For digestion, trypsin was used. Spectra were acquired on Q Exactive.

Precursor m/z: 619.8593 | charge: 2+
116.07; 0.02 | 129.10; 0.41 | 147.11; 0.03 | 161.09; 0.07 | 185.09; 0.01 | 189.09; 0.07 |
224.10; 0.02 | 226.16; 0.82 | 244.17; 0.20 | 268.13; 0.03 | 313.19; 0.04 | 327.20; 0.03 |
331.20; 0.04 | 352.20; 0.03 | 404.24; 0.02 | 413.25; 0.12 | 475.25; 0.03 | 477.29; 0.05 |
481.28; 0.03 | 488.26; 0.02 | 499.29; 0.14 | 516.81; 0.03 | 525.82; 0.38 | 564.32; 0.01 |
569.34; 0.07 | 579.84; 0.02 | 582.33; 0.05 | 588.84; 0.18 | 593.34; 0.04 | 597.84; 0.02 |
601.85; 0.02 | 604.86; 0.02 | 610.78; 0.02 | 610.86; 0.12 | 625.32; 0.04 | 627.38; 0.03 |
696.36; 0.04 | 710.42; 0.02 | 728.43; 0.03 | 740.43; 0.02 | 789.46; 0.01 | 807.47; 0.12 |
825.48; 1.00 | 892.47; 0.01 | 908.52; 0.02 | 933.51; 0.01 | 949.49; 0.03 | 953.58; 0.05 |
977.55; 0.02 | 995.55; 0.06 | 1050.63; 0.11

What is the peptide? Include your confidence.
{"TSPKPTKPASPK": "near certain"}

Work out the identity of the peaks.
129.10: y1-18, 147.11: y1, 161.09: a2, 185.09: int SP, 189.09: b2, 226.16: y2-18, 244.17: y2, 268.13: b3-18, 313.19: y3-18, 327.20: int KPT, 331.20: y3, 404.24: y8-18^2, 413.25: y8^2, 477.29: y9^2, 481.28: y5-18, 499.29: y5, 516.81: y10-18^2, 525.82: y10^2, 569.34: y11^2, 582.33: int PTKPAS, 610.86: p-18^2, 627.38: y6, 710.42: y7-18, 728.43: y7, 740.43: b7, 807.47: y8-18, 825.48: y8, 908.52: b9, 953.58: y9, 977.55: b10-18, 995.55: b10, 1050.63: y10

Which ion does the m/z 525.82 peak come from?
m/z 525.82 is y10^2: the last 10 residues (PKPTKPASPK), charge 2+.

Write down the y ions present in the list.
y1, y2, y3, y5, y6, y7, y8, y9, y10 and y11.

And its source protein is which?
Translocon-associated protein subunit alpha (l(1)G0320, Q9W335), residues 272 to 283.